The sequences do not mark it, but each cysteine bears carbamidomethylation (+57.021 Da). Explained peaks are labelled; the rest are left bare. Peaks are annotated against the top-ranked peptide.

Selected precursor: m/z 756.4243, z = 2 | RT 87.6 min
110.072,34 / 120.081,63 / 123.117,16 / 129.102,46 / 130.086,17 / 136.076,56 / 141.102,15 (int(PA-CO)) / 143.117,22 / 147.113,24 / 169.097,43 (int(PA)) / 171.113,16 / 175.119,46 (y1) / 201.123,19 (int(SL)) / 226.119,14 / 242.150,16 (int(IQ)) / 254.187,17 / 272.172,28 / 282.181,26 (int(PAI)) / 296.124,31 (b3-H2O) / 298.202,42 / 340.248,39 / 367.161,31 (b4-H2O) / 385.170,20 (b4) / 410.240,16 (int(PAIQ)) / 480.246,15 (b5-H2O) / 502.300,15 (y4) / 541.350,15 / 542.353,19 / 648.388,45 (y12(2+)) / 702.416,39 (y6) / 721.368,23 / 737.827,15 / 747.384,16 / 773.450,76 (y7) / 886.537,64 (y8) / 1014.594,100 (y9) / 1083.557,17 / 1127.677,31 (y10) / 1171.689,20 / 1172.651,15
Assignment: ESPAIQLASLEVVR 0.99
Mods: none; Precursor mass error: -1.0 ppm; Matched intensity: 53%; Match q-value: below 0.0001; Organism: Mus musculus; Measured neutral mass: 1510.834 Da; Residues whose order the peaks leave open: E1-S2, P3-A4, S9-L10, E11-V13

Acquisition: Source species: Mus musculus. Sample details: strain: C57BL/6; material: jejunum enterocytes. The enzyme used for digestion was trypsin. The fragmentation method was HCD.